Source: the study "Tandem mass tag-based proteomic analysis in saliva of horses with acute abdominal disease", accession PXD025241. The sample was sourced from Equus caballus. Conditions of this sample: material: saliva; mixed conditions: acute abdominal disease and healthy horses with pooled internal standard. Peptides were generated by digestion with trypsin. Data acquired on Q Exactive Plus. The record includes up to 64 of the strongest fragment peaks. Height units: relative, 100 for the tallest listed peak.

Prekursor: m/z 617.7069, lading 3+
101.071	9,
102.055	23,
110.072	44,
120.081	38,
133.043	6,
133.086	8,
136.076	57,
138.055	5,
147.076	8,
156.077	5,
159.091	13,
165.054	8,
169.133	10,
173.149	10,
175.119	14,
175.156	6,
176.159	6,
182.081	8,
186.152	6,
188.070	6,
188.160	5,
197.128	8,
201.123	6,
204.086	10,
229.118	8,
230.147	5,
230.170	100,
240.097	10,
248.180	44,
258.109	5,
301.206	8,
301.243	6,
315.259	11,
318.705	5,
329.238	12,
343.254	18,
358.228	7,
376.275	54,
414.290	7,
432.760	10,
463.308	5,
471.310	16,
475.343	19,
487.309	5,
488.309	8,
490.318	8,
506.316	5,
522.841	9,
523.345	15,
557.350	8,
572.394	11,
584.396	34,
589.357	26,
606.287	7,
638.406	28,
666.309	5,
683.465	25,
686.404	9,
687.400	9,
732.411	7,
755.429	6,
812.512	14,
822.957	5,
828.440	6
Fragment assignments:
101.071 Q immonium
102.055 E immonium
136.076 Y immonium
230.170 whole tag
301.206 b1
358.228 b2
376.275 y1
471.310 b3
475.343 y2
584.396 b4
638.406 y3
683.465 b5
812.512 b6
Top candidate: [+229.1629]-AGLLVEQSSVYVK[+229.1629]
Reliability: very strong
Modified residues: a TMT 6/10/11-plex tag on the N-terminus and a TMT 6/10/11-plex tag on K13; Monoisotopic mass: 1850.0919 Da; Mass error: +3.8 ppm; Matched intensity: 43%; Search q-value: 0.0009; Source protein: VWFD domain-containing protein (A0A3Q2HF40); Location: 87-99; Observed mass: 1850.099 Da